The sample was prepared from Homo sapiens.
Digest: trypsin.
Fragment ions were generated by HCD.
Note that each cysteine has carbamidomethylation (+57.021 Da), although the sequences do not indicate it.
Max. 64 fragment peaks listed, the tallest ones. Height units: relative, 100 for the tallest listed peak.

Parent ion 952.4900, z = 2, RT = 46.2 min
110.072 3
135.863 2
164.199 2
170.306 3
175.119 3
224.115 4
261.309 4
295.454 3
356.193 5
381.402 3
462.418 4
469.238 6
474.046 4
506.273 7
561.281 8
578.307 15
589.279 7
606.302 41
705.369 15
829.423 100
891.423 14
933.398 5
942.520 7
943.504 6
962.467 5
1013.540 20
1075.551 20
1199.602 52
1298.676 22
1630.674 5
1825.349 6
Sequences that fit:
1) [Acetyl]-ALQNHVGEALPPEMVTR | confident, 99%
Modified residues: acetylation on the N-terminus | Molecular formula: C82H134N24O26S | Precursor error: +1.7 ppm | Share of listed intensity explained: 86% | From protein: MTOR-associated protein MEAK7 (MEAK7, Q6P9B6) | Protein positions: 49-65 | Protein's organism: Homo sapiens | Stretches of unproven order: A1-N4, G7-E8, P11-E13, M14-T16
Annotated peaks:
immonium H 110.072
y1 175.119
internal LQN 356.193
b4 469.238
y4 506.273
a5 578.307
b5-NH3 589.279
b5 606.302
b6 705.369
y7 829.423
b8 891.423
y8 942.520
b9 962.467
y9 1013.540
b10 1075.551
y11 1199.602
y12 1298.676